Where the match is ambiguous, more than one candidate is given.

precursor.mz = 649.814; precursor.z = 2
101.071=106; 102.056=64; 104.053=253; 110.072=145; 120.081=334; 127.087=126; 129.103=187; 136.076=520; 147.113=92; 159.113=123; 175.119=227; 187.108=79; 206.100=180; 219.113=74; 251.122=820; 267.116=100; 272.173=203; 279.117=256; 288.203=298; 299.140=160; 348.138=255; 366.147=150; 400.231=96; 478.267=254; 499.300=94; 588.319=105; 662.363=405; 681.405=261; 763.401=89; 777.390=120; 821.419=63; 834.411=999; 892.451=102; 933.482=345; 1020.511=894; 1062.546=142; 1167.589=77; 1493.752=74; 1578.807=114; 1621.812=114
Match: MFSVGDYVQPR (confidence 0.99)
Mods: none | Elemental formula: C58H87N15O17S | Calculated mass: 1297.6125 Da | Backbone bonds with an ion: 10 of 10 | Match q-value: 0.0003 | Order not fixed by the main ion series: none
Assigned peaks:
175.119  y1
272.173  y2
400.231  y3
499.300  y4
662.363  y5
777.390  y6
834.411  y7
933.482  y8
1020.511  y9
1167.589  y10
279.117  b2
366.147  b3
348.138  b3-H2O
251.122  a2
159.113  int SV-CO
187.108  int SV
101.071  imm Q
104.053  imm M
120.081  imm F
136.076  imm Y

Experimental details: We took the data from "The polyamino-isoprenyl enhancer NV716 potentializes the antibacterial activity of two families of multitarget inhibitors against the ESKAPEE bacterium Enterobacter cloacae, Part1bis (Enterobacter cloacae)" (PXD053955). The specimen is from Enterobacter cloacae. Conditions of this sample: strain: ATCC 23355; material: cell lysate; extract: streptavidin enrichment of click-labelled proteins. Protease for the digest: trypsin. Instrument | Q Exactive Plus. Fragment peaks have been charge-reduced to 1+ wherever their charge could be determined.